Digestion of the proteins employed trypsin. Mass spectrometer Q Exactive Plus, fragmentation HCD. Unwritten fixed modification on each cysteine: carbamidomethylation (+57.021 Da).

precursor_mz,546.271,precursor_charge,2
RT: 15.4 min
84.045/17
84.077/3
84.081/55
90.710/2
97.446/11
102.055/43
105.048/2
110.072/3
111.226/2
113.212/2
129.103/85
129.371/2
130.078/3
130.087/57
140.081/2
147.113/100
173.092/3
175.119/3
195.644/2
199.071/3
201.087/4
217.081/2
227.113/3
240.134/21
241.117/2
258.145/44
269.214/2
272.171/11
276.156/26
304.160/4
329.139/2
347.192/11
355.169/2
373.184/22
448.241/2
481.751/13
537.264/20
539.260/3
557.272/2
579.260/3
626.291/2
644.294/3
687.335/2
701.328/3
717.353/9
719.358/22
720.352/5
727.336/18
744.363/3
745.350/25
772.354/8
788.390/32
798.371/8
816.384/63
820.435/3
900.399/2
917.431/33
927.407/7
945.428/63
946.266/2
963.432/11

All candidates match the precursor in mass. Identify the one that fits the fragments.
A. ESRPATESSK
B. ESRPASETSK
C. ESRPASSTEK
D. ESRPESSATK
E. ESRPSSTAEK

The answer is E.

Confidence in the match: secure, 99%
Peaks accounted for: y1+ 147.11 | y1-H2O+ 129.10 | b8+ 816.38 | b9+ 945.43 | y1-NH3+ 130.09 | immonium K-NH3 84.08 | y2-H2O+ 258.15 | a1+ 102.06 | a9+ 917.43 | a8+ 788.39 | y2+ 276.16 | b7+ 745.35 | b3+ 373.18 | y7+ 719.36 | precursor-H2O++ 537.26 | b7-H2O+ 727.34 | immonium E-H2O 84.05 | y9++ 481.75 | y3+ 347.19 | a7+ 717.35 | b8-H2O+ 798.37 | b9-H2O+ 927.41 | internal-AE 201.09 | b5-H2O+ 539.26 | b6+ 644.29 | internal-TA 173.09 | b2-H2O+ 199.07 | b6-H2O+ 626.29 | y4+ 448.24 | b5+ 557.27 | b2+ 217.08 | b3-H2O+ 355.17